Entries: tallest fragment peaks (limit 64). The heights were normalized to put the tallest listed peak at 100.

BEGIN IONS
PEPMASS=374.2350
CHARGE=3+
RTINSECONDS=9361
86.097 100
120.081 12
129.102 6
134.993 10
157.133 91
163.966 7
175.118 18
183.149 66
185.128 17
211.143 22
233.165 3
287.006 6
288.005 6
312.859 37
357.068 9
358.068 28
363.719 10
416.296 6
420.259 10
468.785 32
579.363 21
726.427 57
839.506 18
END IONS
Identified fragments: 175.118: y1 +R; 416.296: y3 +LK; 579.363: y4 +Y; 726.427: y5 +F; 363.719: y5^2; 839.506: y6 +L; 420.259: y6^2; 468.785: y7^2 +P; 312.859: y7^3; 185.128: b2 +AL; 157.133: a2; 183.149: internal LP-CO; 211.143: internal LP; 86.097: immonium L/I; 120.081: immonium F
Putative peptide: ALPLFYLKR
Posterior probability: 99%
Mods: none
Elemental formula: C56H89N13O11
Calculated mass: 1119.6805 Da
Precursor mass error: +2.4 ppm
Matched intensity: 87%
Cleavages seen: 6 of 8
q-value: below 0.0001
From protein: Chemotaxis protein CheA (cheA, Q88EW4)
Location: 656-664
Measured neutral mass: 1119.683 Da

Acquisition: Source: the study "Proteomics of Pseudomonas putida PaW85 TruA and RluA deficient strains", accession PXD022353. The sample material stems from Pseudomonas putida KT2440. Experimental condition: strain: PaW85 (KT2440 isogenic); material: whole cells; genotype: wild type; medium: M9 glucose + casamino acids; time: mid-log phase. The sample was digested using trypsin. The peptides were measured on LTQ Orbitrap XL.